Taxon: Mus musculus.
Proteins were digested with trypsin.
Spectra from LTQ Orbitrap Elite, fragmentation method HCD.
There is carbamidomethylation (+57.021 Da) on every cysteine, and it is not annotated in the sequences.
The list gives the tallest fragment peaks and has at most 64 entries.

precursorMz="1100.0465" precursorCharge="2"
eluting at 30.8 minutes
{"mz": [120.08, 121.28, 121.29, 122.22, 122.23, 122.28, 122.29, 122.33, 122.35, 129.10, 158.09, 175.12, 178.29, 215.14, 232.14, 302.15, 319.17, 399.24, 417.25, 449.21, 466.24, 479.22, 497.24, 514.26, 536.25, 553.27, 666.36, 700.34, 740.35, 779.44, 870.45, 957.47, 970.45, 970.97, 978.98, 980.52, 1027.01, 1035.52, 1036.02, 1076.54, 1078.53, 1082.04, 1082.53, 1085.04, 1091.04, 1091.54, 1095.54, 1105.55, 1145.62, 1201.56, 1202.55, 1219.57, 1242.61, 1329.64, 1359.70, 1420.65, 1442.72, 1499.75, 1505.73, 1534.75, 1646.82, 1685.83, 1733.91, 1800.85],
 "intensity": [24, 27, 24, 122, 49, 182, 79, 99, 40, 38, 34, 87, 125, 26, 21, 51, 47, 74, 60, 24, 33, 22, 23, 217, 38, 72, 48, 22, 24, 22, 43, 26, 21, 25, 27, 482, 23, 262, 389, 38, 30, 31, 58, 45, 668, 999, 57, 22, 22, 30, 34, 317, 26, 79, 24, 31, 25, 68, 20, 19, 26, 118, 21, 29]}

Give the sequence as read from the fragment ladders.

The precursor, m/z 1100.0465 with charge state 2+, has neutral mass 2198.078 Da.

The y series is read from the C-terminus and starts from water plus a proton (19.018):
y1 175.12: +156.10 = R
y2 232.14: +57.02 = G
y3 319.17: +87.03 = S
y4 466.24: +147.07 = F
y5 553.27: +87.03 = S
y6 666.36: +113.09 = L/I
y7 779.44: +113.08 = L/I
y9 980.52: +201.08 = maybe N + S; order not shown
y10 1095.54: +115.02 = D
y11 1242.61: +147.07 = F
y12 1329.64: +87.03 = S
y13 1442.72: +113.08 = L/I
y14 1499.75: +57.03 = G
y15 1685.83: +186.08 = W
y16 1800.85: +115.02 = D
Taking the last y ion from MH+ leaves 398.24 = unidentified residues

b ions in order from the N-terminus, measured from a proton (1.007):
b 399.24: +398.23 = unidentified residues
b 514.26: +115.02 = D
b 700.34: +186.08 = W
b 870.45: +170.11 = maybe A + V, or G + L/I; order not shown
b 957.47: +87.02 = S
b 1219.57: +262.10 = maybe D + F, or M + M; order not shown
b 1420.65: +201.08 = maybe N + S; order not shown
b 1646.82: +226.17 = a gap consistent with L/I + L/I

That gives [398.23]DWGLSFD[201.08]LLSFSGR; these steps do not settle the rest. Any L could be I.

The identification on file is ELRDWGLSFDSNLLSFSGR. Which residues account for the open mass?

398.23 = ELR (calculated 398.228)
201.08 = SN (calculated 201.075)
The whole peptide comes to 2198.076 Da, against 2198.078 measured.

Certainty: 99%
Fragment ions:
  120.08 imm(F)
  158.09 y1-NH3
  175.12 y1
  215.14 a2
  232.14 y2
  302.15 y3-NH3
  319.17 y3
  399.24 b3
  449.21 y4-NH3
  466.24 y4
  497.24 b4-NH3
  514.26 b4
  536.25 y5-NH3
  553.27 y5
  666.36 y6
  700.34 b5
  740.35 b6-NH3
  779.44 y7
  870.45 b7
  957.47 b8
  978.98 y17²⁺
  980.52 y9
  1027.01 y18-NH3²⁺
  1035.52 y18²⁺
  1036.02 y18²⁺ isotope
  1091.04 precursor-H2O²⁺
  1091.54 precursor-NH3²⁺
  1095.54 y10
  1201.56 b10-H2O
  1202.55 b10-NH3
  1219.57 b10
  1242.61 y11
  1329.64 y12
  1420.65 b12
  1442.72 y13
  1499.75 y14
  1646.82 b14
  1685.83 y15
  1800.85 y16